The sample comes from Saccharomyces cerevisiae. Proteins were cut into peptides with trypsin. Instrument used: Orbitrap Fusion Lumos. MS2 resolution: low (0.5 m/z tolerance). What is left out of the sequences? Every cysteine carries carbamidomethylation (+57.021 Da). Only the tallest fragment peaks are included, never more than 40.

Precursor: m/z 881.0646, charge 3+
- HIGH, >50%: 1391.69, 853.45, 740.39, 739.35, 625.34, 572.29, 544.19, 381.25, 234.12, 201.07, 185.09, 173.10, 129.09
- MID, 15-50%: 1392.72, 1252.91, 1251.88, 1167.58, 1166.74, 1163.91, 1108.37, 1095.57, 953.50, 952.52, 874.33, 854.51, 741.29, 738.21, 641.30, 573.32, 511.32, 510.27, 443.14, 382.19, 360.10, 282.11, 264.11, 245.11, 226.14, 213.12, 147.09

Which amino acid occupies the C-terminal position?
Lysine (K)

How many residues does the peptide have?
Residues: 23.

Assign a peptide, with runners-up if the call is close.
AEQGDLDS(ph)PKEPQADELLDEFSK
Match confidence: 0.99

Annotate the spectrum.
173.10 is a2, 381.25 is y3, 625.34 is y5, 129.09 is y1-18, 234.12 is y2, 201.07 is b2, 1391.69 is y12, 510.27 is y4, 738.21 is b13^2 or y6, 147.09 is y1, 1392.72 is y12 M+1, 1166.74 is y10, 1095.57 is y9, 952.52 is b17^2

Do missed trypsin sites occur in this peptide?
Missed after K10; count 1.